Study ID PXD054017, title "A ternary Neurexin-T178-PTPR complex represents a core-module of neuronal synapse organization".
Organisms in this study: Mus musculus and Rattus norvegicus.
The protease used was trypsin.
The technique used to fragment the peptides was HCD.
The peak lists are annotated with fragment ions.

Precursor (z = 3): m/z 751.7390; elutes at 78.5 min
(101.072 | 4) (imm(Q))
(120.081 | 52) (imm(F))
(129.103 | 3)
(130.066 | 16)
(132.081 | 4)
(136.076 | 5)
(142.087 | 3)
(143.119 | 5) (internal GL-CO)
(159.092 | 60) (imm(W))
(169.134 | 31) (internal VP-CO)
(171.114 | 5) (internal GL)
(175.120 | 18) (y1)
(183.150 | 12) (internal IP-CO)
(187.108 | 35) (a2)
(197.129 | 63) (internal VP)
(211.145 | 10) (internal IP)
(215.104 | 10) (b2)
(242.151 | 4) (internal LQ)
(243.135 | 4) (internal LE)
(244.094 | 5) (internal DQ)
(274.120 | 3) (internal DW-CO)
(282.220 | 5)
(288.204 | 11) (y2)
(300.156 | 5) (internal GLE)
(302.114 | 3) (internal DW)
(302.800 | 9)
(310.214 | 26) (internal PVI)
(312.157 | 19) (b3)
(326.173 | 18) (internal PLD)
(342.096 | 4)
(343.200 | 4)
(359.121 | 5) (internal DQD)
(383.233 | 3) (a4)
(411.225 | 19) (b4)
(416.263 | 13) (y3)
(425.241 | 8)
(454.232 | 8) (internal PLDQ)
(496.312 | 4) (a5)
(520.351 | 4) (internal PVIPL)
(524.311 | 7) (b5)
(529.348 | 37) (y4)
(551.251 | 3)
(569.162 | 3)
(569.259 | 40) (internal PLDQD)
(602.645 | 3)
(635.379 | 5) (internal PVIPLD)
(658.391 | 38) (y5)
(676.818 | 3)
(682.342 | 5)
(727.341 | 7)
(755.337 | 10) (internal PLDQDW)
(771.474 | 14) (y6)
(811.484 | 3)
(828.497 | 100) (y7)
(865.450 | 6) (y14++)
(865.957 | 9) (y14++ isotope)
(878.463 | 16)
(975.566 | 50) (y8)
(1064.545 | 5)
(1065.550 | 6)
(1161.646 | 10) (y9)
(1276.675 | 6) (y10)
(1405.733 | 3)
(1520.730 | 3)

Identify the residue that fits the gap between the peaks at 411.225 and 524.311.
Delta = 113.086; match: leucine or isoleucine (L/I) (residue mass 113.084).

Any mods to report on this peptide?
No.

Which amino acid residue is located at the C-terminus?
Arginine, R.

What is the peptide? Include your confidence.
DVPVIPLDQDWFGLELQLR (confidence 99%)

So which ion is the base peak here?
The peak at m/z 828.497 is the ion y7, which here means the last 7 residues (GLELQLR), charge 1+.

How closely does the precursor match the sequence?
The theoretical value, m/z 751.7353, yields a relative error of +4.9 ppm.

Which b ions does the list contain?
b2, b3, b4 and b5.